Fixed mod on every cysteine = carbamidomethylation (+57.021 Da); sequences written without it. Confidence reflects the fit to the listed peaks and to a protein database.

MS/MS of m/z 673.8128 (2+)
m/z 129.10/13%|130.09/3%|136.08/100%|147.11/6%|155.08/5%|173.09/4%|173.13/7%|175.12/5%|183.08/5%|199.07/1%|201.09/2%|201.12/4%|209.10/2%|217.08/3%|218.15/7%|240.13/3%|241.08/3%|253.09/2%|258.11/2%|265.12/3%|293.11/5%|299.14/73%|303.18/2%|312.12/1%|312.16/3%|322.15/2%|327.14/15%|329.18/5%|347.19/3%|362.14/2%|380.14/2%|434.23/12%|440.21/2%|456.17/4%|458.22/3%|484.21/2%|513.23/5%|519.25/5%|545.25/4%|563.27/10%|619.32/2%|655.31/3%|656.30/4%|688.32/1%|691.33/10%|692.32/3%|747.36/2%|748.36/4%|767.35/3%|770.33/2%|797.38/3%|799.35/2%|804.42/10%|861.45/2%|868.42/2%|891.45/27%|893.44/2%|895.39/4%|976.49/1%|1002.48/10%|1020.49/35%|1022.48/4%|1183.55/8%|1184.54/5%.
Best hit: YYESLQESEAK
Probability correct: 99%
Other possibilities: none
Formula: C59H87N13O23
Precursor mass error: +5.4 ppm
Explained intensity: 81%
Bond coverage: 10 of 10
Order not fixed by the main ion series: none
What each peak is:
m/z 129.10/13% y(1)-H2O+|130.09/3% y(1)-NH3+|136.08/100% imm. Y|147.11/6% y(1)+|155.08/5% ?|173.09/4% int. EA-CO|173.13/7% ?|175.12/5% ?|183.08/5% int. EA-H2O|199.07/1% int. ES-H2O|201.09/2% int. EA|201.12/4% y(2)-NH3+|209.10/2% ?|217.08/3% int. ES|218.15/7% y(2)+|240.13/3% ?|241.08/3% ?|253.09/2% ?|258.11/2% int. QE|265.12/3% int. YE-CO|293.11/5% int. YE|299.14/73% a(2)+|303.18/2% ?|312.12/1% ?|312.16/3% ?|322.15/2% ?|327.14/15% b(2)+|329.18/5% y(3)-H2O+|347.19/3% y(3)+|362.14/2% int. YES-H2O|380.14/2% int. YES|434.23/12% y(4)+|440.21/2% ?|456.17/4% b(3)+|458.22/3% ?|484.21/2% ?|513.23/5% ?|519.25/5% ?|545.25/4% ?|563.27/10% y(5)+|619.32/2% ?|655.31/3% ?|656.30/4% b(5)+|688.32/1% ?|691.33/10% y(6)+|692.32/3% ?|747.36/2% ?|748.36/4% ?|767.35/3% ?|770.33/2% ?|797.38/3% ?|799.35/2% ?|804.42/10% y(7)+|861.45/2% ?|868.42/2% ?|891.45/27% y(8)+|893.44/2% ?|895.39/4% b(7)-H2O+|976.49/1% ?|1002.48/10% y(9)-H2O+|1020.49/35% y(9)+|1022.48/4% ?|1183.55/8% y(10)+|1184.54/5% ?.

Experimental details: The sample derives from Arabidopsis thaliana. Sample details: strain: Col-0; genotype: wild type; material: seedlings (cotyledons); treatment: lincomycin; time: 6 days after sowing; extract: soluble protein fraction. Digested with trypsin. Data were collected on Q Exactive.